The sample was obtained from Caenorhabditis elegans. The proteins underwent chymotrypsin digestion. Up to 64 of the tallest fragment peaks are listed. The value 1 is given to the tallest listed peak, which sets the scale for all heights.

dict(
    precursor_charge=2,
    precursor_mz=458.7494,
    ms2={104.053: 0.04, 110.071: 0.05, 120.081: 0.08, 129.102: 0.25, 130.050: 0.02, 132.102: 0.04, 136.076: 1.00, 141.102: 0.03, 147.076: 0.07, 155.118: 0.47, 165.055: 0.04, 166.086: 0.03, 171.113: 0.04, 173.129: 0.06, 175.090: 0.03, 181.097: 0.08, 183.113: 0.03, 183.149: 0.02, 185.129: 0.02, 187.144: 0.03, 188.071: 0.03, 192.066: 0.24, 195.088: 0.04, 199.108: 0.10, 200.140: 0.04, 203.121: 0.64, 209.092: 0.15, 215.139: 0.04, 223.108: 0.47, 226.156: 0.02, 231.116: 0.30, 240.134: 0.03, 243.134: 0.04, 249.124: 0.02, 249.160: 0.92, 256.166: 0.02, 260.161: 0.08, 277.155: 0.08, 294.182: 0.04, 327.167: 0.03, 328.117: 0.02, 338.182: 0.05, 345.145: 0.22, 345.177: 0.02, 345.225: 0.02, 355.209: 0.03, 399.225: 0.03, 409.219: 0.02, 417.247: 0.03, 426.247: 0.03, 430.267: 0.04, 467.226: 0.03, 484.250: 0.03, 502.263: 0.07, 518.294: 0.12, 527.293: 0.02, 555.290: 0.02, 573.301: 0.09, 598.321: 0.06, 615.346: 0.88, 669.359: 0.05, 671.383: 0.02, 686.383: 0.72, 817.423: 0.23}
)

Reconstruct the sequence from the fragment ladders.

In neutral form, the 2+ precursor at m/z 458.7494 has a mass of 915.484 Da.

We read the y series from the C-terminus, starting from water plus a proton (19.018):
y1 132.102: +113.084 = L/I
y3 417.247: +285.145 = a mass that would fit E + R, or V + W
y4 518.294: +101.047 = T
y5 615.346: +97.052 = P
y6 686.383: +71.037 = A
y7 817.423: +131.040 = M
From the final y ion to the whole peptide (MH+): 99.07 = V

Putting the steps together: VMAPT<285.145>L. This is not a full sequence. I and L are not distinguished.

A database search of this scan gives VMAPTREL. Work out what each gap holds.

- RE: calculated 285.144, observed 285.145
Total: 915.485 Da calculated, 915.484 Da from the precursor.

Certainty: 99%
Peak identities: y1 132.10; y3 417.25; y4 518.29; y5 615.35; y6 686.38; y7 817.42; y7++ 409.22; b2 231.12; y2-H2O 243.13; y5-NH3 598.32; y6-NH3 669.36; a2 203.12; internal PTR 355.21; internal APTR 426.25; internal PTRE 484.25; imm(M) 104.05